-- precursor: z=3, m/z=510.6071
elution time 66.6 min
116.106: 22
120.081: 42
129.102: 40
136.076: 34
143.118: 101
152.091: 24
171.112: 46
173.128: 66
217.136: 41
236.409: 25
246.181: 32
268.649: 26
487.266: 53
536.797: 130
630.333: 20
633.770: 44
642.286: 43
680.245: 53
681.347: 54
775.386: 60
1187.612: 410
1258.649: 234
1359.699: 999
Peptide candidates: {"AVTADVEATLGNRGR": "90%"}
Modified residues: none | Elemental formula: C62H108N22O23 | Calculated mass: 1528.7958 Da | Intensity explained: 76% | Cleavages seen: 5 of 14
Fragment ions:
y9²⁺ 487.266
y10²⁺ 536.797
y11 1187.612
y12 1258.649
y13 1359.699
b2 171.112
a2 143.118

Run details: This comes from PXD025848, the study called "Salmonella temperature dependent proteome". Species: Salmonella enterica subsp. enterica serovar Typhimurium str. 14028S. Sample details: strain: 14028s (NCTC 12023); genotype: wild type; material: whole cell lysate; treatment: growth temperature 20 °C; medium: LB medium. The proteins had been digested by trypsin. Run on Q Exactive.